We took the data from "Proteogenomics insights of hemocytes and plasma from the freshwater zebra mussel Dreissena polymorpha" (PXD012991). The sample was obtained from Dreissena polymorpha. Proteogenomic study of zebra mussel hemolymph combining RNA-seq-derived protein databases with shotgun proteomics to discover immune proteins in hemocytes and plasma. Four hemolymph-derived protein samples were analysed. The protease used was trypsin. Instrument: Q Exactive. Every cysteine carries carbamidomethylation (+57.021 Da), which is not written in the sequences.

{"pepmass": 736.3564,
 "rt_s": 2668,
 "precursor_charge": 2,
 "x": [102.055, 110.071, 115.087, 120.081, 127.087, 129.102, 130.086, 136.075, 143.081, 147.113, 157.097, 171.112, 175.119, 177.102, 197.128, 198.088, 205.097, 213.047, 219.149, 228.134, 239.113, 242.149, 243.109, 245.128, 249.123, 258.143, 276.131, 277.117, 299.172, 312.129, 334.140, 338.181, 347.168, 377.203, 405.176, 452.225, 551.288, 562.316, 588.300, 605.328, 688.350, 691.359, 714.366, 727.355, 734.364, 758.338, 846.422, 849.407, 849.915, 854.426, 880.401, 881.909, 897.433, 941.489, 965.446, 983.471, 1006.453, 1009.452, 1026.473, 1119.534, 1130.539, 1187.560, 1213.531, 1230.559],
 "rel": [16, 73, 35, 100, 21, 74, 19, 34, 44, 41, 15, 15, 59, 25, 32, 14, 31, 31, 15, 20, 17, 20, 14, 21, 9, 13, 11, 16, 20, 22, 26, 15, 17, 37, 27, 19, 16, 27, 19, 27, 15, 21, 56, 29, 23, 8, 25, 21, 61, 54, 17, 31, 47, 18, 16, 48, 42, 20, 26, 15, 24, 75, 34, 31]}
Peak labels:
102.06 → immonium E
115.09 → a2
120.08 → immonium F
129.10 → y1-H2O
130.09 → y1-NH3
136.08 → immonium Y
143.08 → b2
147.11 → y1
228.13 → internal-AVG
242.15 → b3
258.14 → y2-H2O
299.17 → b4
334.14 → internal-GFE
377.20 → y3
588.30 → y5-NH3
605.33 → y5
727.36 → precursor-H2O^2+
734.36 → y6
880.40 → y7-NH3
897.43 → y7
1009.45 → y8-NH3
1026.47 → y8
1213.53 → y10-NH3
1230.56 → y10
Possible sequences:
#1 AAVGFEYEGK(carb)TEK - fairly high, 85%
Modifications: carbamylation on K10 | Chemical formula: C65H98N16O23 | Monoisotopic mass: 1470.6991 Da | Mass error: -0.6 ppm | Cleavages seen: 9 of 12 | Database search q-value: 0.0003 | Source protein: SH3 domain-containing protein (DPMN_053026, A0A9D4CMY5) | Order taken from the database: G9-K10, T11-E12